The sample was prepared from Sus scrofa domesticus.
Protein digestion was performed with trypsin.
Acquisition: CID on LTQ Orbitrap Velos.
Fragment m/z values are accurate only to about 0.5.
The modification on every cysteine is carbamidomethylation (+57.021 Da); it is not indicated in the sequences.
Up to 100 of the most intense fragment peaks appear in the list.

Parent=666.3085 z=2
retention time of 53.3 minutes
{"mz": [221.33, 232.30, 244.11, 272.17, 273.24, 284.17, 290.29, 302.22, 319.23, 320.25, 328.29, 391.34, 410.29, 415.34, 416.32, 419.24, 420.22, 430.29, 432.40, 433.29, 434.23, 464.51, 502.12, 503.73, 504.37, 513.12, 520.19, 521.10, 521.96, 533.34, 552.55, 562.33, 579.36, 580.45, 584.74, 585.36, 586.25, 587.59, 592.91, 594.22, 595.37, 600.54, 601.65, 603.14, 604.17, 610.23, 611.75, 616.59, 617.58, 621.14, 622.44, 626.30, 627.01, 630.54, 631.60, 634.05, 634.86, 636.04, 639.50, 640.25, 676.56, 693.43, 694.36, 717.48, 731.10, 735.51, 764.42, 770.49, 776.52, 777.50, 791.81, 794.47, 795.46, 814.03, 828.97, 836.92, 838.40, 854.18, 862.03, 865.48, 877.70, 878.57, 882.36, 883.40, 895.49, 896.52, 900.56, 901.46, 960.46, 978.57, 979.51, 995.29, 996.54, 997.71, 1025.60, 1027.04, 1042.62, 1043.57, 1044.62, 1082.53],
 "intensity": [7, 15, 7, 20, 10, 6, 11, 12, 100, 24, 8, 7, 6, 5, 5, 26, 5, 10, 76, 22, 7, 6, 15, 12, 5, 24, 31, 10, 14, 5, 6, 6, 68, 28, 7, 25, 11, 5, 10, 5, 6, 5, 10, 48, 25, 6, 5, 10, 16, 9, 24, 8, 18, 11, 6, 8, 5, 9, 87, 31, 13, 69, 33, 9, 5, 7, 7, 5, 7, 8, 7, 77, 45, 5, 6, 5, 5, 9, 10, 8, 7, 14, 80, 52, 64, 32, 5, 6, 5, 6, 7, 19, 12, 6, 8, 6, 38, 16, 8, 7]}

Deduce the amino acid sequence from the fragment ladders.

The precursor m/z of 666.3085 at charge 2+ translates to a neutral mass of 1330.602 Da.

Beginning at water plus a proton (19.018), read the y ions from the C-terminus:
y2 232.30: +213.28 = a gap, perhaps G + R, or N + V
y3 319.23: +86.93 = S
y4 432.40: +113.17 = L/I
y5 579.36: +146.96 = F
y6 693.43: +114.07 = N
y7 794.47: +101.04 = T
y8 895.49: +101.02 = T
y9 1042.62: +147.13 = F
Subtract the last y ion from the whole peptide (MH+): 288.99 = a gap, perhaps C(+57.02) + E

Result: (288.99 Da)FTTNFLS(213.28 Da), incomplete where a mass is shown. L stands for leucine or isoleucine, which have the same mass.

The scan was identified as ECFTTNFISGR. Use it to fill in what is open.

- EC(cam): calculated 289.073, observed 288.99
- GR: calculated 213.123, observed 213.28
Its calculated mass is 1330.598 Da, and the precursor gives 1330.602.

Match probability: 99%
Labelled peaks: 232.30 = y2+, 272.17 = b2-H2O+, 290.29 = y5++ or b2+, 302.22 = y3-NH3+, 319.23 = y3+, 415.34 = y4-NH3+, 419.24 = b3-H2O+, 432.40 = y4+, 433.29 = y4+ 13C, 520.19 = b4-H2O+, 521.10 = b4-H2O+ 13C, 521.96 = y9++, 562.33 = y5-NH3+, 579.36 = y5+, 580.45 = y5+ 13C, 693.43 = y6+, 694.36 = y6+ 13C, 776.52 = y7-H2O+, 777.50 = y7-NH3+, 794.47 = y7+, 795.46 = y7+ 13C, 882.36 = b7-H2O+, 883.40 = b7-H2O+ 13C, 895.49 = y8+, 896.52 = y8+ 13C, 1025.60 = y9-NH3+, 1042.62 = y9+, 1043.57 = y9+ 13C, 1082.53 = b9-H2O+